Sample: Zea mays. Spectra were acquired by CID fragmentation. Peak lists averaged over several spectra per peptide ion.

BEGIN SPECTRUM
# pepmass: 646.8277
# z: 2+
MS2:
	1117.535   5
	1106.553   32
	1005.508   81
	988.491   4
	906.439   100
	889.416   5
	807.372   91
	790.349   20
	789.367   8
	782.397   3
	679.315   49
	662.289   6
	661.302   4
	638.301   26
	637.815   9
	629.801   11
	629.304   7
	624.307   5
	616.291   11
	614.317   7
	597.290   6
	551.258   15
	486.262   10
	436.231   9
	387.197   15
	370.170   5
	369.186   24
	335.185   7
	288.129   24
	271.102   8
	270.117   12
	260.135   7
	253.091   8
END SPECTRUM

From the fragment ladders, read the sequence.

Precursor (2+) at m/z 646.8277: neutral mass 1291.641 Da.

y-ion ladder, read starting at the C-terminus, from H2O plus a proton (19.018):
y ion 335.185: +316.167 = a gap (residues unknown)
y ion 436.231: +101.046 = T
y ion 551.258: +115.027 = D
y ion 679.315: +128.057 = Q
y ion 807.372: +128.057 = Q
y ion 906.439: +99.067 = V
y ion 1005.508: +99.069 = V
y ion 1106.553: +101.045 = T
Beyond the last y ion, up to the whole peptide (MH+): 186.10 = W

The b-ion series, read from the N-terminus, with a start of 1.007 (one proton):
b2 288.129: +287.122 = possibly M + R, or T + W
b3 387.197: +99.068 = V
b4 486.262: +99.065 = V
b5 614.317: +128.055 = Q

Combined: WTVVQQDT[gap 316.167]. These steps give only the mass of each gap.

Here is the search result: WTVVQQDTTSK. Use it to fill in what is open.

TSK accounts for the 316.167 gap (calc. 316.175).
The whole peptide comes to 1291.641 Da, against 1291.641 measured.

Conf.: 0.99
Peak labels: {"y3": 335.185, "y4": 436.231, "y5": 551.258, "y6": 679.315, "y7": 807.372, "y8": 906.439, "y9": 1005.508, "y10": 1106.553, "b2": 288.129, "b3": 387.197, "b4": 486.262, "b5": 614.317, "y6-H2O": 661.302, "y6-NH3": 662.289, "y7-H2O": 789.367, "y7-NH3": 790.349, "y8-NH3": 889.416, "y9-NH3": 988.491, "b2-H2O": 270.117, "b3-H2O": 369.186, "b5-NH3": 597.290, "a2": 260.135, "prec-H2O++": 637.815, "prec-NH3++": 638.301}